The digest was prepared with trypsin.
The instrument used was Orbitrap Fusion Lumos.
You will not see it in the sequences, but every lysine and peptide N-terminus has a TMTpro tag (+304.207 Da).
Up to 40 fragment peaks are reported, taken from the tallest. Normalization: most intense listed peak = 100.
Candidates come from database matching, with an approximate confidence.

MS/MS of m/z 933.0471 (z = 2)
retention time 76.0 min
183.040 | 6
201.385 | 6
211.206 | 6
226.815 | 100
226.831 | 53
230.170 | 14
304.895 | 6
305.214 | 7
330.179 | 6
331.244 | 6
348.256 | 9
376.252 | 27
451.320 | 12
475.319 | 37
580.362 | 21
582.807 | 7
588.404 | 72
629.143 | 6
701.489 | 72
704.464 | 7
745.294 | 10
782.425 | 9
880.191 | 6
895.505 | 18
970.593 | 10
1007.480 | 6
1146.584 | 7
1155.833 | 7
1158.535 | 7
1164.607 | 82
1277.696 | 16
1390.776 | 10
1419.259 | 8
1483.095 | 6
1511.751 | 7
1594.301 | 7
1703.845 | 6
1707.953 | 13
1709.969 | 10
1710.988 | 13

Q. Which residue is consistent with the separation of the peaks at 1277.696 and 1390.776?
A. For a gap of 113.080, the match is leucine or isoleucine (L/I), with residue mass 113.084.

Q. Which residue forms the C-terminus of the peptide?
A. K (lysine).

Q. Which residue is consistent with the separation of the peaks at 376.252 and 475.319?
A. The distance between the peaks is 99.067, which fits the residue mass of valine (V), 99.068.

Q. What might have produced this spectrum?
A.
  AVLLPGDLSDEK - 0.99

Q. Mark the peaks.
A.
y1+ +K 451.32
y2+ +E 580.36
y4+ +SD 782.43
y5+ +L 895.51
y8+ +PGD 1164.61
y8++ 582.81
y9+ +L 1277.70
y10+ +L 1390.78
b1+ +A 376.25
b2+ +V 475.32
b3+ +L 588.40
b4+ +L 701.49
b7+ +PGD 970.59
a1+ 348.26
whole tag 305.21

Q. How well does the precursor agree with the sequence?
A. m/z calculated: 933.0474. Resulting error: -0.3 ppm.